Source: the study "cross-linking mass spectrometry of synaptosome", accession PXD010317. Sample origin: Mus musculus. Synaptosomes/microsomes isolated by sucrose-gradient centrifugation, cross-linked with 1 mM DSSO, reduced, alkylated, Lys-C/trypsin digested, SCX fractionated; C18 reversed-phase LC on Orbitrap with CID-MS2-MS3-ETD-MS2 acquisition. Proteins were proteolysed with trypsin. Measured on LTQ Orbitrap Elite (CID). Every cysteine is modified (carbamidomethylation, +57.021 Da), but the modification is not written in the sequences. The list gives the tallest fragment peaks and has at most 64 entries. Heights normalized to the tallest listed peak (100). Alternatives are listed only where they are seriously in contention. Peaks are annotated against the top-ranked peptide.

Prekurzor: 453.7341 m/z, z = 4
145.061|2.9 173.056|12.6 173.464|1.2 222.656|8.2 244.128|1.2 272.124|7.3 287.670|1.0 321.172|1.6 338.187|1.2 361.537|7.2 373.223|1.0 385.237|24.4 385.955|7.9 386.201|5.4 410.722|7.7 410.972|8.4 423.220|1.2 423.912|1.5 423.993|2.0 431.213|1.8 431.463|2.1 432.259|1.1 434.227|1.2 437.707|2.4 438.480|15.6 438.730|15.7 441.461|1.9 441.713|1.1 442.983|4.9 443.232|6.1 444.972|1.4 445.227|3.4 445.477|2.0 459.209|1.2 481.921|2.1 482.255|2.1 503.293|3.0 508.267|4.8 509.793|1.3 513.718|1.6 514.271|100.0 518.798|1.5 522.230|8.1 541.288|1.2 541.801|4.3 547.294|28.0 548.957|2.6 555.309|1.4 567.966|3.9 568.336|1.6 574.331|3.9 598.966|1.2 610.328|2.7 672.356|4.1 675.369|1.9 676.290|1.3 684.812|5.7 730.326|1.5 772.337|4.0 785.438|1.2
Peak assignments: 222.656 is y3++; 385.237 is y6++; 541.801 is y9++; 361.537 is y9+++; 610.328 is y10++; 481.921 is y12+++; 514.271 is y13+++; 385.955 is y13++++; 547.294 is y14+++; 410.722 is y14++++; 173.056 is b1; 272.124 is b2; 730.326 is b6; 522.230 is b9++; 684.812 is b12++; 145.061 is a1; 244.128 is a2; 459.209 is int(PSHH); 410.972 is y14++++ M+1; 482.255 is y12+++ M+1
Best candidate: [Carbamyl]-EVPSHHPTDPVELRR
ID confidence: 0.80
Observed mass: 1810.907 Da